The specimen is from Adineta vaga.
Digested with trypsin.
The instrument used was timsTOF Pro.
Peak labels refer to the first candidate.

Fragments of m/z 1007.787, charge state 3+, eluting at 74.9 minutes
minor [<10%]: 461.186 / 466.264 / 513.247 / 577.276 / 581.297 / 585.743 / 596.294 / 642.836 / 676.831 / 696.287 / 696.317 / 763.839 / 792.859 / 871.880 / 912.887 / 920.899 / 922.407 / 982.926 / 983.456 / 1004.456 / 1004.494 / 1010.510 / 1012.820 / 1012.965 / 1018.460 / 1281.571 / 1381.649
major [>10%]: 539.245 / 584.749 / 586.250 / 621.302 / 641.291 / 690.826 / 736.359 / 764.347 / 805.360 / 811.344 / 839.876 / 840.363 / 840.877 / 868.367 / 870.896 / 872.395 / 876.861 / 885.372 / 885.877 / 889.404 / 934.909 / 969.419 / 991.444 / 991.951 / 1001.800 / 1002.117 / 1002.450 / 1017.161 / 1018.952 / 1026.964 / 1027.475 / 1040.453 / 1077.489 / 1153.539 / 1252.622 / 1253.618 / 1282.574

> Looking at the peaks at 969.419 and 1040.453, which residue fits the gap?
Delta = 71.034; match: alanine (A) (residue mass 71.037).

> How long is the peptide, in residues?
It has 27 residues.

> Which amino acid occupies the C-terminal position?
The residue is lysine (K).

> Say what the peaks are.
466.264 = y4 | 577.276 = y11^2 | 581.297 = y5 | 584.749 = b10^2 | 621.302 = b6 | 641.291 = b11^2 | 690.826 = b12^2 | 696.317 = y6 | 763.839 = y14^2 | 764.347 = y14^2 13C | 805.360 = b14^2 | 811.344 = y7 | 868.367 = y8 | 870.896 = y16^2 | 876.861 = b15-17^2 | 885.372 = b15^2 | 885.877 = b15^2 13C | 934.909 = b16^2 | 969.419 = y9 | 982.926 = b17-17^2 | 991.444 = b17^2 | 991.951 = b17^2 13C | 1001.800 = precursor-18^3 | 1002.117 = precursor-17^3 | 1002.450 = precursor-17^3 13C | 1018.460 = b18-17^2 | 1018.952 = b18-17^2 13C | 1026.964 = b18^2 | 1027.475 = b18^2 13C | 1040.453 = y10 | 1077.489 = b19^2 | 1153.539 = y11 | 1252.622 = y12 | 1253.618 = y12 13C | 1281.571 = b11 | 1282.574 = b11 13C

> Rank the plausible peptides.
{"AHDSPINC(+57.02)LC(+57.02)IVDNC(+57.02)VLATGDDDGYVK": "99%"}

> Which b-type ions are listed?
b6, b10, b11, b12, b14, b15, b16, b17, b18 and b19.